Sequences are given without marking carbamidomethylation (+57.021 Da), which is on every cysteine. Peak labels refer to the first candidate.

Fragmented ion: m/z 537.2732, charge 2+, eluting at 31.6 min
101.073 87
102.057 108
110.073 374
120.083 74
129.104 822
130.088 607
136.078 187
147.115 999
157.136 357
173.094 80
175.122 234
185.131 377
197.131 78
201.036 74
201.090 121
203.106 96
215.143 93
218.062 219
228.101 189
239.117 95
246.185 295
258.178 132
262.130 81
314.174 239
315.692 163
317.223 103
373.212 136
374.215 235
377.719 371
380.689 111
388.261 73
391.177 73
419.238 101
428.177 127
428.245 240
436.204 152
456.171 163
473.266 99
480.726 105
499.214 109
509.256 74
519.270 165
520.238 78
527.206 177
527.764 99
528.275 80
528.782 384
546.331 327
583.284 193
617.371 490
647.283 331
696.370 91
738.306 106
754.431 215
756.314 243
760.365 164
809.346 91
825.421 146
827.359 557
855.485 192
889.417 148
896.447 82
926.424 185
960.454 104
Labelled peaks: 102.06 = Imm-E, 110.07 = Imm-H, 157.14 = a2, 175.12 = y1, 185.13 = b2, 314.17 = b3, 380.69 = y6++, 436.20 = y7-H2O++, 480.73 = y8++, 528.28 = p-H2O++, 583.28 = y5-CH4SO, 647.28 = y5, 696.37 = y6-CH4SO, 760.37 = y6, 889.42 = y7, 896.45 = y8-CH4SO, 960.45 = y8
Peptide matches:
1. IAELGMM[Oxidation]HR (0.50)
2. IAELGM[Oxidation]MHR (0.50)
The peaks do not settle the modification site.
Observed mass: 1072.532 Da

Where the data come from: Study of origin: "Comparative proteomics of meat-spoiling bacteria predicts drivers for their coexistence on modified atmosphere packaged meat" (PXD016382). Recorded for this sample: material: bacterial cells; medium: meat simulation medium; time: exponential growth phase. Digestion of the proteins employed trypsin. Fragmentation: HCD; instrument: Q Exactive HF-X.